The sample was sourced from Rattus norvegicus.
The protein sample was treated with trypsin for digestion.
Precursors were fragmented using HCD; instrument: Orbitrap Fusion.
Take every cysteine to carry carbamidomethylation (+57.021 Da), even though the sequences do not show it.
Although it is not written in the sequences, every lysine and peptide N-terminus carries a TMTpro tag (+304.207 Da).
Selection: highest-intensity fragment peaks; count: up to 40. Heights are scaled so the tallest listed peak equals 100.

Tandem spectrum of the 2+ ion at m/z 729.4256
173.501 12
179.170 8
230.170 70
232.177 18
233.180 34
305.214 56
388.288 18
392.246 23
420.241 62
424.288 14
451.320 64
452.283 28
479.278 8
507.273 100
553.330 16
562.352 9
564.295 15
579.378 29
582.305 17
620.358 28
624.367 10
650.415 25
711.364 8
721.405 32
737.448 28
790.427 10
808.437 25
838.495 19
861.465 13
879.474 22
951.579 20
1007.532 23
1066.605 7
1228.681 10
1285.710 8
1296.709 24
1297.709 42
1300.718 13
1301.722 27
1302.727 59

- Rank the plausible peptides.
  SSLESAQK
How sure: 0.99

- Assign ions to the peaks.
  305.214 is intact tag, 392.246 is b1, 451.320 is y1, 479.278 is b2, 562.352 is y2-NH3, 579.378 is y2, 650.415 is y3, 721.405 is b4, 737.448 is y4, 790.427 is b5-H2O, 808.437 is b5, 861.465 is b6-H2O, 879.474 is b6, 1007.532 is b7, 1066.605 is y7

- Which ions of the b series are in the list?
  b1, b2, b4, b5, b6 and b7.

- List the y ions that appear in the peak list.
  y1, y2, y3, y4 and y7.

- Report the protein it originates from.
  Histone-lysine N-methyltransferase (Kmt2a, F1M0L3), residues 1234 to 1241.